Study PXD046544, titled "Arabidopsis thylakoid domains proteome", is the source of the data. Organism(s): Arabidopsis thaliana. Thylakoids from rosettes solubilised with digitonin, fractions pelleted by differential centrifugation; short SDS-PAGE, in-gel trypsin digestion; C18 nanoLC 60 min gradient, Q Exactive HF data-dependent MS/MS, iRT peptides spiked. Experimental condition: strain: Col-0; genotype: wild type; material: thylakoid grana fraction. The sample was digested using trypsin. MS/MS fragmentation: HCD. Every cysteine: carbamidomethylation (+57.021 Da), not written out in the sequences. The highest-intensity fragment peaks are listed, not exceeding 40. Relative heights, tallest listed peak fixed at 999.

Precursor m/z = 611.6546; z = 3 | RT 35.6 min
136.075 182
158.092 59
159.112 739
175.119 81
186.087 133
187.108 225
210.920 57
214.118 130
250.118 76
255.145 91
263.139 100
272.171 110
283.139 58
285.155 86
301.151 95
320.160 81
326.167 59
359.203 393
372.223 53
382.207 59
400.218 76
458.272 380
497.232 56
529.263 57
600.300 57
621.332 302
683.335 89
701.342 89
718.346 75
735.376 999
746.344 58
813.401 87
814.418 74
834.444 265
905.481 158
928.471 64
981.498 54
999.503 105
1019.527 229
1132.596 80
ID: SVGGVATEINAVNYVSPR (0.99)
Molecular formula: C79H129N23O27; Theoretical neutral mass: 1831.9428 Da; Error: -0.5 ppm; Explained intensity: 91%; Cleavages seen: 13 of 17; Protein match: Photosystem II CP43 reaction center protein (psbC, P56778); Protein positions: 406-423; Organism: Arabidopsis thaliana; Precursor neutral mass: 1831.942 Da; Specificity: one end was not made by the enzyme; Stretches of unproven order: S1-V2, A6-E8
Fragment matches: imm(Y) (136.075), y1-NH3 (158.092), a2 (159.112), y1 (175.119), int NA (186.087), b2 (187.108), int VN (214.118), y2-NH3 (255.145), int YV (263.139), y2 (272.171), b4-H2O (283.139), int NAV (285.155), b4 (301.151), y3 (359.203), a5 (372.223), b5-H2O (382.207), b5 (400.218), y4 (458.272), y5 (621.332), b8-H2O (683.335), b8 (701.342), y6-NH3 (718.346), y6 (735.376), b9 (814.418), y7 (834.444), y8 (905.481), b10 (928.471), b11-H2O (981.498), b11 (999.503), y9 (1019.527), y10 (1132.596)